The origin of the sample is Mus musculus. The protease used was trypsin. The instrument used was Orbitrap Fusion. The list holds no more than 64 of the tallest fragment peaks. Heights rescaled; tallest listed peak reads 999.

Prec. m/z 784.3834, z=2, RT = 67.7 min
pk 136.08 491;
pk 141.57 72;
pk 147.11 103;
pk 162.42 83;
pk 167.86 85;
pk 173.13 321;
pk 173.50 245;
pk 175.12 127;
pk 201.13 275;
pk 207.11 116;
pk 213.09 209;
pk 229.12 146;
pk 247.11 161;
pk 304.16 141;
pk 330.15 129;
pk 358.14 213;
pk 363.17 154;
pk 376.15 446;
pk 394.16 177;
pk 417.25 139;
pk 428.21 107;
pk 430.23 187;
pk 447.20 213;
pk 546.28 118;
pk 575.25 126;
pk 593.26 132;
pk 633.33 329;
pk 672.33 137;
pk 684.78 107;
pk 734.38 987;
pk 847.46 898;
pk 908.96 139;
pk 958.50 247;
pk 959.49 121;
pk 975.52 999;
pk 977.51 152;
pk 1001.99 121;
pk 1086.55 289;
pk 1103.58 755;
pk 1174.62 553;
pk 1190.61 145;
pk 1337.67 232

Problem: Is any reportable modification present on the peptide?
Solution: Nope.

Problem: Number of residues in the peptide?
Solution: 13 amino acid residues.

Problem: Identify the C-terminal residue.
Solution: The residue is arginine (R).

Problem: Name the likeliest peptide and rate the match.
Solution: ETYAQQLTSEIER, confident

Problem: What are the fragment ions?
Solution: 175.12 (y1) | 304.16 (y2) | 417.25 (y3) | 546.28 (y4) | 633.33 (y5) | 734.38 (y6) | 847.46 (y7) | 975.52 (y8) | 1103.58 (y9) | 1174.62 (y10) | 1337.67 (y11) | 394.16 (b3) | 593.26 (b5) | 958.50 (y8-NH3) | 1086.55 (y9-NH3) | 213.09 (b2-H2O) | 376.15 (b3-H2O) | 447.20 (b4-H2O) | 575.25 (b5-H2O) | 363.17 (int(YAQ)) | 430.23 (int(QLTS)) | 136.08 (imm(Y))

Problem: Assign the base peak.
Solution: Ion y8 is the peak at m/z 975.52: the last 8 residues (QLTSEIER), charge 1+.

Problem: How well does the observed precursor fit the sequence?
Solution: Theoretical m/z = 784.3836, thus error = -0.2 ppm.

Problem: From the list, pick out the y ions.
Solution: y1, y2, y3, y4, y5, y6, y7, y8, y9, y10 and y11.